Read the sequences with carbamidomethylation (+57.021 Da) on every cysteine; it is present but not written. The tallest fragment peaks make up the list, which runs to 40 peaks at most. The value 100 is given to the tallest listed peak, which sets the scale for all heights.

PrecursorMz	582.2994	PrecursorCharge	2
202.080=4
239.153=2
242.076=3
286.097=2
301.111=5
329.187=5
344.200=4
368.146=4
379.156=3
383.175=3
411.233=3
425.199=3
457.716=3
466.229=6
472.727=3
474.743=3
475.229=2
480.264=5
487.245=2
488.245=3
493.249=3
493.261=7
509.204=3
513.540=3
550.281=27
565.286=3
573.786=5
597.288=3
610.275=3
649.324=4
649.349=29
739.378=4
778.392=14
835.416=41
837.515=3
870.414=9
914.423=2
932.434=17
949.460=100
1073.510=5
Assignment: TINGEVGSTGTK
Confidence in the match: confident, 99%
Formula: C47H82N14O20
Calculated monoisotopic mass: 1162.5830 Da
Precursor mass error: +1.1 ppm
Matched intensity: 71%
Cleavages seen: 6 of 11
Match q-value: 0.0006
Neutral mass: 1162.584 Da
What each peak is: 949.46 y(10) | 835.42 y(9) | 649.35 y(7) | 550.28 y(6) | 932.43 y(10)-NH3 | 778.39 y(8) | 493.26 y(5) | 466.23 y(10)-H2O(2+) | 573.79 precursor-NH3(2+) | 597.29 b(6)-NH3 | 475.23 y(10)(2+)

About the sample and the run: The origin of the sample is Flavobacterium johnsoniae. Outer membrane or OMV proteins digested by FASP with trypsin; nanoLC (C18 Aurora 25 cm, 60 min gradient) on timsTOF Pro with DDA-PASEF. Recorded for this sample: medium: CYE medium. Digestion enzyme: trypsin. Spectra from timsTOF Pro.